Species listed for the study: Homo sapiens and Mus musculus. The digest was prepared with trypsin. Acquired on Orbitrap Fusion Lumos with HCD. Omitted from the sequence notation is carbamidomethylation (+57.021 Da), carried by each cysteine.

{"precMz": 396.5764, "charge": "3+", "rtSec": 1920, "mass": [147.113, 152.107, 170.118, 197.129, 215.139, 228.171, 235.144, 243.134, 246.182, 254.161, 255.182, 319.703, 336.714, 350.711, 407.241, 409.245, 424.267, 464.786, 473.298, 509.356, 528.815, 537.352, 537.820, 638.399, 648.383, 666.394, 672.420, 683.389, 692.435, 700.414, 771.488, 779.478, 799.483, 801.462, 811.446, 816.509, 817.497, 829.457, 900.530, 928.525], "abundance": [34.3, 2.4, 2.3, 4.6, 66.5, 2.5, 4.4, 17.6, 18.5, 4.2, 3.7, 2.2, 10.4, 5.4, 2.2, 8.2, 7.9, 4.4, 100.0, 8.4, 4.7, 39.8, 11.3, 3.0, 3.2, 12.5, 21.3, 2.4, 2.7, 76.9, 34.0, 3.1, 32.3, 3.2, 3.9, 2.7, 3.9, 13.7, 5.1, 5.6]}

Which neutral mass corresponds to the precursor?
From (m/z − 1.00728) × 3 we get 1186.707 Da.

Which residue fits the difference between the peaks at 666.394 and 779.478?
Measured gap 113.084 versus residue mass 113.084: a match to leucine or isoleucine (L/I).

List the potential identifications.
LEPRGLIYVK (confidence 99%)

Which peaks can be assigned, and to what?
- y8^2, 473.30
- int PRGLIY, 700.41
- a2, 215.14
- int PRGLI, 537.35
- y1, 147.11
- y2, 246.18
- b2, 243.13
- b6, 666.39
- y9^2, 537.82
- y3, 409.25
- int PRGL, 424.27
- y9-H2O^2, 528.82
- y8-NH3^2, 464.79
- int PR, 254.16
- b6-H2O, 648.38
- b7, 779.48
- a6, 638.40
- y6, 692.44
- y2-H2O, 228.17

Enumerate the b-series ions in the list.
b2, b6 and b7.

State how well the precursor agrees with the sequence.
The m/z calculates to 396.5764, so the error is 0.0 ppm.

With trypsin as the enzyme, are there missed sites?
The enzyme failed to cut after R4, giving a count of 1.